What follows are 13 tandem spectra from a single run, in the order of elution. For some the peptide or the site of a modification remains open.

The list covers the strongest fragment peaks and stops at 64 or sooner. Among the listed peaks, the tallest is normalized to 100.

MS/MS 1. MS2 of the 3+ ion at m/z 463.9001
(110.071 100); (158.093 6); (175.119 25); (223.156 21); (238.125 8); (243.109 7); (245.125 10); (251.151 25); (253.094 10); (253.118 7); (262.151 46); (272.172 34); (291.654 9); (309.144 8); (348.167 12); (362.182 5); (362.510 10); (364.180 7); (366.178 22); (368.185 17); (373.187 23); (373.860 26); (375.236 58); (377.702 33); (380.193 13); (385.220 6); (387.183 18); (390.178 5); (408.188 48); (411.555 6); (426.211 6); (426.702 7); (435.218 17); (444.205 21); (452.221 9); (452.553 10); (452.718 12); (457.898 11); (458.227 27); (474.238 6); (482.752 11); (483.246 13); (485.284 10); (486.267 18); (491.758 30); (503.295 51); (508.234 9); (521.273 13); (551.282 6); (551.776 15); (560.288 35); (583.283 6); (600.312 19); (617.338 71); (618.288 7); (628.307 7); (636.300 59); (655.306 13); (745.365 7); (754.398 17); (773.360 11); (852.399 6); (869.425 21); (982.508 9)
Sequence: [Formyl]-ELHLDHNQISR
Posterior probability: 90%
Modifications: formylation on the N-terminus
Monoisotopic mass: 1388.6797 Da
Mass error: -0.9 ppm
Source protein: Fibromodulin (FMOD, Q06828)
Protein's organism: Homo sapiens
Observed mass: 1388.678 Da
Identified fragments:
* 110.071 = H immonium
* 158.093 = y1-NH3
* 175.119 = y1
* 223.156 = internal LH-CO
* 243.109 = internal NQ
* 245.125 = y2-NH3
* 251.151 = internal LH
* 253.094 = internal DH
* 253.118 = b2-H2O
* 262.151 = y2
* 366.178 = internal HLD
* 373.860 = y9+++
* 375.236 = y3
* 377.702 = y6++
* 380.193 = a3
* 387.183 = b6++
* 390.178 = b3-H2O
* 408.188 = b3
* 411.555 = y10+++
* 426.211 = y7-H2O++
* 426.702 = y7-NH3++
* 435.218 = y7++
* 444.205 = b7++
* 457.898 = prec-H2O+++
* 458.227 = prec-NH3+++
* 482.752 = y8-H2O++
* 483.246 = y8-NH3++
* 485.284 = y4-H2O
* 486.267 = y4-NH3
* 491.758 = y8++
* 503.295 = y4
* 508.234 = b8++
* 521.273 = b4
* 551.282 = y9-H2O++
* 551.776 = y9-NH3++
* 560.288 = y9++
* 600.312 = y5-NH3
* 617.338 = y5
* 618.288 = b5-H2O
* 636.300 = b5
* 745.365 = a6
* 754.398 = y6
* 773.360 = b6
* 852.399 = y7-NH3
* 869.425 = y7
* 982.508 = y8

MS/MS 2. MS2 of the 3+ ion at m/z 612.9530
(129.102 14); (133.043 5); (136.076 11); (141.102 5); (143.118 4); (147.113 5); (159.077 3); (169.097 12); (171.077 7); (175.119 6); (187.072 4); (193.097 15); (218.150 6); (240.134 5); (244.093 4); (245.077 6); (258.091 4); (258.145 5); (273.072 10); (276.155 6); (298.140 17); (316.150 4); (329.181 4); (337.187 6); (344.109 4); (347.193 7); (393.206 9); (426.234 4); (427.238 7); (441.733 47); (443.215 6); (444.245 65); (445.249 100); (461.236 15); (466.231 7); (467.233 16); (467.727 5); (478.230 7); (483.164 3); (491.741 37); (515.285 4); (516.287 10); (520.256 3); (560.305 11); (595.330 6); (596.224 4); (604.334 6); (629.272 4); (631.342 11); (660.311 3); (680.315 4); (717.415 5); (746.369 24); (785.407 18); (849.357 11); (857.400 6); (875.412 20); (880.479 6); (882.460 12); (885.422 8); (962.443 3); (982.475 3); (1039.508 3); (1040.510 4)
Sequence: GYKEPC[Carbamidomethyl]GGLEDAVNEAK
Posterior probability: 99%
Modifications: carbamidomethylation on C6
Monoisotopic mass: 1835.8360 Da
Mass error: +0.6 ppm
Source protein: Collagen alpha-1(VI) chain (COL6A1, P12109)
Protein's organism: Homo sapiens
Observed mass: 1835.837 Da
Cleavage: one end was not made by the enzyme
Identified fragments:
* 129.102 = y1-H2O
* 133.043 = C(cam) immonium
* 136.076 = Y immonium
* 147.113 = y1
* 193.097 = a2
* 218.150 = y2
* 329.181 = y3-H2O
* 347.193 = y3
* 461.236 = y4
* 478.230 = b4
* 560.305 = y5
* 631.342 = y6
* 680.315 = y13++
* 746.369 = y7
* 849.357 = b8
* 857.400 = y8-H2O
* 875.412 = y8
* 962.443 = b9

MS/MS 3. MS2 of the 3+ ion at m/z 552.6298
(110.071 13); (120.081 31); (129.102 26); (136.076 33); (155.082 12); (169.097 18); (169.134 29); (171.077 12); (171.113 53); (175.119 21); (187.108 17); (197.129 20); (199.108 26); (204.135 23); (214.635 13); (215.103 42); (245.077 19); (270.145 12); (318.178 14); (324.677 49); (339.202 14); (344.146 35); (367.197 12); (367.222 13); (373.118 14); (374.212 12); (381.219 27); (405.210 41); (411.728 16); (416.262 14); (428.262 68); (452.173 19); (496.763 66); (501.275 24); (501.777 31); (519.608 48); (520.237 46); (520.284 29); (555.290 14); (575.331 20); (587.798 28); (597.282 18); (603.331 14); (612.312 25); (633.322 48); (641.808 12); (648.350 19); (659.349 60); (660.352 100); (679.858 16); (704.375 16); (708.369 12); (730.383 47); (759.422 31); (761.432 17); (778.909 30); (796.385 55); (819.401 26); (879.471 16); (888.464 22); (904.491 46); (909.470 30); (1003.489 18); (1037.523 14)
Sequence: unknown
Observed mass: 1654.868 Da

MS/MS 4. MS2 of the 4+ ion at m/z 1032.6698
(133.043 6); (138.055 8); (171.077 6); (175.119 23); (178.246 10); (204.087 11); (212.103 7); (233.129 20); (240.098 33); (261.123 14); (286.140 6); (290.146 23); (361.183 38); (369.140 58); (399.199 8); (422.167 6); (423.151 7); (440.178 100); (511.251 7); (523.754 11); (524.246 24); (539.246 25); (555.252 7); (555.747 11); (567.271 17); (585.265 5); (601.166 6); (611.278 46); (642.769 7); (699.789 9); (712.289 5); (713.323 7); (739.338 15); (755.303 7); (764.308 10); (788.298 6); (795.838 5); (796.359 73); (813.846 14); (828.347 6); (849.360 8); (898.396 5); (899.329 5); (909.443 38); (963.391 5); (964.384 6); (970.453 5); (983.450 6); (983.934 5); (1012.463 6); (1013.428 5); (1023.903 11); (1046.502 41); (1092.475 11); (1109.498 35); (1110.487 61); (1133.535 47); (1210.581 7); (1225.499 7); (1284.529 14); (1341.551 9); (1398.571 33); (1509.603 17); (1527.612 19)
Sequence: not identified
Observed mass: 4126.650 Da

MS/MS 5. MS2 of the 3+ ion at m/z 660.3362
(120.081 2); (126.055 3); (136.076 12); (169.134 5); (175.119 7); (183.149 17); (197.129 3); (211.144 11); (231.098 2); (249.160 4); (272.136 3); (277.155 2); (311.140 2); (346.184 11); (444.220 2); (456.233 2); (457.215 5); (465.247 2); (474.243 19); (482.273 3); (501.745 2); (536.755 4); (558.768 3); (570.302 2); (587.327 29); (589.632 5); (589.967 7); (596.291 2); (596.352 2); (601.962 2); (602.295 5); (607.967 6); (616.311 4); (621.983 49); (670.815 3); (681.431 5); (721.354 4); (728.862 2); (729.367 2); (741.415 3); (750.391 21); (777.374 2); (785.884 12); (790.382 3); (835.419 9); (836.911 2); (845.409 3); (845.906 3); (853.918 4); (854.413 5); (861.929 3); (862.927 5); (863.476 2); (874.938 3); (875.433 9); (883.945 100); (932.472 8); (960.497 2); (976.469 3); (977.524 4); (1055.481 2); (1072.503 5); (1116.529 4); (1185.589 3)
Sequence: IPPVNTNLENLYLQGNR + an aluminium ion in place of three protons (+23.958 Da) (site open)
Posterior probability: 90%
Source protein: Fibromodulin (FMOD, Q06828)
Protein's organism: Homo sapiens
Observed mass: 1977.987 Da
Identified fragments:
* 136.076 = Y immonium
* 175.119 = y1
* 183.149 = a2
* 211.144 = b2
* 272.136 = y2-NH3
* 346.184 = y3
* 456.233 = y4-H2O
* 457.215 = y4-NH3
* 474.243 = y4
* 570.302 = y5-NH3
* 587.327 = y5
* 670.815 = y11-NH3++
* 750.391 = y6
* 863.476 = y7
* 960.497 = y8-NH3
* 977.524 = y8
* 1116.529 = b10

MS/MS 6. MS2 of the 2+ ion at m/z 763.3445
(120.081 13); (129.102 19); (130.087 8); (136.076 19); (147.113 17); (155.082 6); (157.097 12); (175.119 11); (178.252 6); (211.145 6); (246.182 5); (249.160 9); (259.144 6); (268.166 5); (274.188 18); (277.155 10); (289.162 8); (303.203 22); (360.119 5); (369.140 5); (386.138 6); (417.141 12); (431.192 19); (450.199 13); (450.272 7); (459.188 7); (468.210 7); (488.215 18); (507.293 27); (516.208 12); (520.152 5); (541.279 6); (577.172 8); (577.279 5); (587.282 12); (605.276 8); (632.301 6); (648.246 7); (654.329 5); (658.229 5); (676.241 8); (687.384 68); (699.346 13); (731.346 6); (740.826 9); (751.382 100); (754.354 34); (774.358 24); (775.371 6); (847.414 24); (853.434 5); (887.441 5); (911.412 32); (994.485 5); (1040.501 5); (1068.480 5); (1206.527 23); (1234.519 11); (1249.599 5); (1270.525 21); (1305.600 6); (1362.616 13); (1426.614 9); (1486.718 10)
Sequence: VGVN[Ammonia-loss]DFC[Carbamidomethyl]PM[Oxidation]GFGVK
Posterior probability: 70%
Other possibilities: other (30%)
Observed mass: 1524.674 Da
Identified fragments:
* 120.081 = F immonium
* 129.102 = a2
* 130.087 = y1-NH3
* 147.113 = y1
* 157.097 = b2
* 246.182 = y2
* 303.203 = y3
* 360.119 = internal N[Ammonia-loss]DF
* 369.140 = internal GVN[Ammonia-loss]D
* 450.199 = b5-H2O
* 450.272 = y4
* 459.188 = internal VN[Ammonia-loss]DF
* 468.210 = b5
* 507.293 = y5
* 520.152 = internal N[Ammonia-loss]DFC[Carbamidomethyl]
* 605.276 = internal PM[Oxidation]GFGV
* 654.329 = y6
* 687.384 = y7-CH4SO
* 731.346 = prec-CH4SO++
* 751.382 = y7
* 847.414 = y8-CH4SO
* 911.412 = y8
* 994.485 = y9-CH4SO
* 1206.527 = y11-CH4SO
* 1270.525 = y11
* 1305.600 = y12-CH4SO
* 1362.616 = y13-CH4SO
* 1426.614 = y13

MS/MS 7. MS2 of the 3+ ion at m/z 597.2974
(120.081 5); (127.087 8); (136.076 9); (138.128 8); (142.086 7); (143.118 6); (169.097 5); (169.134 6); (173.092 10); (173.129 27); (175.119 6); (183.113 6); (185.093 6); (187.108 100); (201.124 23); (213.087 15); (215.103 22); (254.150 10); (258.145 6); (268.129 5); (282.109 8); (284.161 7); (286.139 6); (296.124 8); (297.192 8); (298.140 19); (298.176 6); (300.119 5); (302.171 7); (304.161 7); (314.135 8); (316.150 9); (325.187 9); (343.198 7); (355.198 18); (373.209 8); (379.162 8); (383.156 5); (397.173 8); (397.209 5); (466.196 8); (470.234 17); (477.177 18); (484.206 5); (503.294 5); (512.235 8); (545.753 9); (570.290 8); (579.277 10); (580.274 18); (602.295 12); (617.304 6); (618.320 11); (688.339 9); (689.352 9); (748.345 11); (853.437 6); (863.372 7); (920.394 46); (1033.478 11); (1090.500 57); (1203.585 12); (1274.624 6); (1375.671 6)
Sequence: DVTVTAIGIGDMFH[Carbamidomethyl]EK
Posterior probability: 75%
Other possibilities: other (25%)
Observed mass: 1788.870 Da
Identified fragments:
* 120.081 = F immonium
* 173.092 = internal TA
* 173.129 = internal VT-CO
* 183.113 = internal VT-H2O
* 187.108 = a2
* 201.124 = internal VT
* 215.103 = b2
* 258.145 = y2-H2O
* 284.161 = internal TVT-H2O
* 286.139 = internal IGD
* 298.140 = b3-H2O
* 302.171 = internal TVT
* 316.150 = b3
* 343.198 = internal TAIG
* 373.209 = internal TVTA
* 397.209 = b4-H2O
* 470.234 = y3
* 545.753 = y9++
* 602.295 = y10++
* 617.304 = y4
* 688.339 = y12++
* 748.345 = y5
* 863.372 = y6
* 920.394 = y7
* 1033.478 = y8
* 1090.500 = y9
* 1203.585 = y10
* 1274.624 = y11
* 1375.671 = y12

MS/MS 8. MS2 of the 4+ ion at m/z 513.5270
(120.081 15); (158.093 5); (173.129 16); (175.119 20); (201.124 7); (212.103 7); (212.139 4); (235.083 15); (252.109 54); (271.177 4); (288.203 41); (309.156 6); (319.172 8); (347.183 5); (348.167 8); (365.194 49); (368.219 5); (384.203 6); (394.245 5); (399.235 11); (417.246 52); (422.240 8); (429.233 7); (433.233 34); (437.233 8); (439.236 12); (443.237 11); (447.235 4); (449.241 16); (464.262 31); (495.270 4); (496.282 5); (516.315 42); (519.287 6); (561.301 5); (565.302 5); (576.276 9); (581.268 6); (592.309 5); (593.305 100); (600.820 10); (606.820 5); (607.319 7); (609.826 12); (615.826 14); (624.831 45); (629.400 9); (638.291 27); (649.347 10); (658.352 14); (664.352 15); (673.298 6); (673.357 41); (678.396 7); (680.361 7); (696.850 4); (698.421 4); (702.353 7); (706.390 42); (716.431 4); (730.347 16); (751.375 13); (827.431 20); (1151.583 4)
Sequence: not identified
Observed mass: 2050.079 Da

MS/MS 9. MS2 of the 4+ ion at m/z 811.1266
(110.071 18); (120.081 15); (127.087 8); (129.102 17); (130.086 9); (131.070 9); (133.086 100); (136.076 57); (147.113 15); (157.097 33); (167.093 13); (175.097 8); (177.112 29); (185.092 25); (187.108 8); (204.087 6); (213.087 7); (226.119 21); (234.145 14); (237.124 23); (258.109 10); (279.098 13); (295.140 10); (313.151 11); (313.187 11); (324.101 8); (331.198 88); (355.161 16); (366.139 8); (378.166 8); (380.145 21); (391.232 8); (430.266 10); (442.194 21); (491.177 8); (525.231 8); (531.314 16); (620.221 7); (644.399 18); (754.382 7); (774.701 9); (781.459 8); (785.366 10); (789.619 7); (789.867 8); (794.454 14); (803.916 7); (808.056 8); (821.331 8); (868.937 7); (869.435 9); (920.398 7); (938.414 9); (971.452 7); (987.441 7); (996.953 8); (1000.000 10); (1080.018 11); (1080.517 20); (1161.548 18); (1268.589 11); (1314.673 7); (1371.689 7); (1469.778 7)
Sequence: SPQETYDVYC[Carbamidomethyl]YVDH[Carbamidomethyl]LDGDVFHLTVPSK
Posterior probability: 60%
Other possibilities: other (40%)
Observed mass: 3240.477 Da
Identified fragments:
* 110.071 = H immonium
* 120.081 = F immonium
* 129.102 = y1-H2O
* 130.086 = y1-NH3
* 136.076 = Y immonium
* 147.113 = y1
* 157.097 = a2
* 185.092 = b2
* 226.119 = internal PQ
* 234.145 = y2
* 258.109 = internal QE
* 279.098 = internal YD
* 295.140 = b3-H2O
* 313.151 = b3
* 313.187 = y3-H2O
* 324.101 = internal YC[Carbamidomethyl]
* 331.198 = y3
* 355.161 = internal PQE
* 378.166 = internal YDV
* 380.145 = internal TYD
* 391.232 = y7++
* 430.266 = y4
* 442.194 = b4
* 525.231 = b5-H2O
* 531.314 = y5
* 644.399 = y6
* 774.701 = y19+++
* 781.459 = y7
* 821.331 = b7
* 868.937 = y15++
* 869.435 = y15++ isotope
* 920.398 = b8
* 1000.000 = y17++
* 1080.018 = y18++
* 1080.517 = y18++ isotope
* 1161.548 = y19++
* 1268.589 = y21++
* 1314.673 = y12

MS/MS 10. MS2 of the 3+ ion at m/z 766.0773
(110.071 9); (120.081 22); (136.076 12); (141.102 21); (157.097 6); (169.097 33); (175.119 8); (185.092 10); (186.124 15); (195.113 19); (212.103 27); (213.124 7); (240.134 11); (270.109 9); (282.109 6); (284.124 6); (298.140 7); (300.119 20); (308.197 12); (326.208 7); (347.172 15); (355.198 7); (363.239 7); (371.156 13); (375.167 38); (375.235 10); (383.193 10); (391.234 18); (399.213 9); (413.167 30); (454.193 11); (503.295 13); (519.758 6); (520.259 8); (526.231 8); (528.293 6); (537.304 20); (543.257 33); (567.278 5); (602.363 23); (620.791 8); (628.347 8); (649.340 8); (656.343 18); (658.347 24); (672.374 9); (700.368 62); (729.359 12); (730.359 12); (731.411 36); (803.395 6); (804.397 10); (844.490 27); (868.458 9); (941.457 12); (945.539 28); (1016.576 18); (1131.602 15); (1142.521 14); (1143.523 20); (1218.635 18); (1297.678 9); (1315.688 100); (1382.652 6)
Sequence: [Delta:H(2)C(2)]-VSLPNYPAIPSDATLEVQSLR
Posterior probability: 90%
Modifications: an acetaldehyde adduct on the N-terminus
Monoisotopic mass: 2295.2111 Da
Mass error: -0.4 ppm
Source protein: Aggrecan core protein (ACAN, P16112)
Protein's organism: Homo sapiens
Observed mass: 2295.210 Da
Identified fragments:
* 136.076 = Y immonium
* 141.102 = internal PA-CO
* 157.097 = internal PS-CO
* 169.097 = internal PA
* 175.119 = y1
* 185.092 = internal PS
* 195.113 = b2-H2O
* 212.103 = internal PN
* 213.124 = b2
* 282.109 = internal PSD-H2O
* 300.119 = internal PSD
* 308.197 = b3-H2O
* 326.208 = b3
* 371.156 = internal PSDA
* 375.167 = internal PNY
* 375.235 = y3
* 503.295 = y4
* 537.304 = b5
* 543.257 = internal PNYPA
* 602.363 = y5
* 649.340 = y12-H2O++
* 656.343 = internal PNYPAI
* 658.347 = y12++
* 672.374 = a6
* 700.368 = b6
* 731.411 = y6
* 844.490 = y7
* 868.458 = b8
* 945.539 = y8
* 1016.576 = y9
* 1131.602 = y10
* 1218.635 = y11
* 1297.678 = y12-H2O
* 1315.688 = y12

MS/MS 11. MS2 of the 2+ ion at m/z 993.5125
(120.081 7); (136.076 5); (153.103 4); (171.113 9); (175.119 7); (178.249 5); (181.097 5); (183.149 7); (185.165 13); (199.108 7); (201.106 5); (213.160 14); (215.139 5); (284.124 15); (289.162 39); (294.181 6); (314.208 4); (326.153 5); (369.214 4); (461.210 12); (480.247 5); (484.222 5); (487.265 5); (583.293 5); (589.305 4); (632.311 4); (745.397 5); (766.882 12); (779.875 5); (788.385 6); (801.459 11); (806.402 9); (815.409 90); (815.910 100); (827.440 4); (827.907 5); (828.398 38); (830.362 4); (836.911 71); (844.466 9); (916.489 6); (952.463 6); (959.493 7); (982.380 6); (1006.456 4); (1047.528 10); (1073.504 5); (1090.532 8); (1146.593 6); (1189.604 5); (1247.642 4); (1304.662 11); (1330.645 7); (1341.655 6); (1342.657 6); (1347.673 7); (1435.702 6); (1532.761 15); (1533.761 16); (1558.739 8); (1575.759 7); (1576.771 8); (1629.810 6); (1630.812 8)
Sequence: VLTPPMGTVMDVLK[Carbamyl]GDNR
Posterior probability: 75%
Other possibilities: other (25%)
Observed mass: 1985.010 Da
Identified fragments:
* 175.119 = y1
* 185.165 = a2
* 213.160 = b2
* 289.162 = y2
* 314.208 = b3
* 326.153 = internal PPM
* 461.210 = y4
* 484.222 = internal PPMGT
* 583.293 = internal PPMGTV
* 632.311 = y5
* 745.397 = y6
* 779.875 = y14-NH3++
* 788.385 = y14++
* 827.440 = y7-NH3
* 827.907 = y15-H2O++
* 828.398 = y15-NH3++
* 836.911 = y15++
* 844.466 = y7
* 959.493 = y8
* 1073.504 = y9-NH3
* 1090.532 = y9
* 1189.604 = y10
* 1330.645 = y12-NH3
* 1347.673 = y12
* 1558.739 = y14-NH3
* 1575.759 = y14
* 1576.771 = y14 isotope

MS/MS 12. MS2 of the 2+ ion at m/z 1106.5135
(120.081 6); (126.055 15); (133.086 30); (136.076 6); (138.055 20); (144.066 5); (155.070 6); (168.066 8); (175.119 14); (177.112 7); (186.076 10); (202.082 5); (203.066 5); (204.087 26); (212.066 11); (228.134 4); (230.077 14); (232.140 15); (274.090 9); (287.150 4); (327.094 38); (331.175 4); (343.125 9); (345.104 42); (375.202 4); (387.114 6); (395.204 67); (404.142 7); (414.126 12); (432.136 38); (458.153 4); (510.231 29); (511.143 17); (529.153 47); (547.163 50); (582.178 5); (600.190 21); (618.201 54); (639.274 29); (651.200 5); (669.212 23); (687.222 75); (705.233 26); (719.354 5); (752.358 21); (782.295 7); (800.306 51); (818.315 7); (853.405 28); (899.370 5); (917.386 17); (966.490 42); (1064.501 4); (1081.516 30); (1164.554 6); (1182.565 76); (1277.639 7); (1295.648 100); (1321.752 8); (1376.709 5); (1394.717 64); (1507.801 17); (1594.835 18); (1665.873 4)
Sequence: [Formyl]-GGSDSDASLVITDLTLEDYGR
Posterior probability: 90%
Modifications: formylation on the N-terminus
Monoisotopic mass: 2211.0179 Da
Mass error: -2.5 ppm
Source protein: Hyaluronan and proteoglycan link protein 1 (HAPLN1, P10915)
Protein's organism: Homo sapiens
Observed mass: 2211.012 Da
Identified fragments:
* 136.076 = Y immonium
* 175.119 = y1
* 202.082 = a3
* 203.066 = internal SD
* 212.066 = b3-H2O
* 230.077 = b3
* 232.140 = y2
* 327.094 = b4-H2O
* 345.104 = b4
* 395.204 = y3
* 404.142 = a5
* 414.126 = b5-H2O
* 432.136 = b5
* 510.231 = y4
* 529.153 = b6-H2O
* 547.163 = b6
* 600.190 = b7-H2O
* 618.201 = b7
* 639.274 = y5
* 687.222 = b8-H2O
* 705.233 = b8
* 752.358 = y6
* 800.306 = b9-H2O
* 818.315 = b9
* 853.405 = y7
* 899.370 = b10-H2O
* 917.386 = b10
* 966.490 = y8
* 1081.516 = y9
* 1164.554 = y10-H2O
* 1182.565 = y10
* 1277.639 = y11-H2O
* 1295.648 = y11
* 1376.709 = y12-H2O
* 1394.717 = y12
* 1507.801 = y13
* 1594.835 = y14
* 1665.873 = y15

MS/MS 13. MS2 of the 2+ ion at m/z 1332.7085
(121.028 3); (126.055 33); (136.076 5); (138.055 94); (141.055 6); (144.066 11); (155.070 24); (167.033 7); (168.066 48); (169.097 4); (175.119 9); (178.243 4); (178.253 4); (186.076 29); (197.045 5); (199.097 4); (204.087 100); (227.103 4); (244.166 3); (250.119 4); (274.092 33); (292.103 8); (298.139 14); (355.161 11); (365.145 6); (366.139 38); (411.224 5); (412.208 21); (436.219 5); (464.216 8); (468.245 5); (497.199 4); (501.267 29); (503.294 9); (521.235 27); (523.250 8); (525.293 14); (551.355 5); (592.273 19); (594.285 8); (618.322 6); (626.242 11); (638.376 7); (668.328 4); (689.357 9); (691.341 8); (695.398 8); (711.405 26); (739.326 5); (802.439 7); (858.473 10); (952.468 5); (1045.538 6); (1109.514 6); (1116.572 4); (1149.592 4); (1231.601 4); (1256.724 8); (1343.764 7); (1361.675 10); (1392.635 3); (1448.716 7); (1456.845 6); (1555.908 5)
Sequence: [Formyl]-NADPAELEQIVLSPAFILAAESLPK
Posterior probability: 35%
Other possibilities: other (65%)
Observed mass: 2663.402 Da
Identified fragments:
* 244.166 = y2
* 497.199 = b5
* 626.242 = b6
* 739.326 = b7
* 1109.514 = b10
* 1256.724 = y12
* 1343.764 = y13
* 1456.845 = y14
* 1555.908 = y15

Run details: The sample under study is from Homo sapiens. Sample conditions: material: intervertebral disc; extract: 4M guanidine hydrochloride extract, tryptic peptides; fraction: high pH reversed-phase fraction 2. The protein sample was treated with trypsin for digestion. Tandem mass spectra were obtained on Orbitrap Fusion Lumos by means of HCD fragmentation.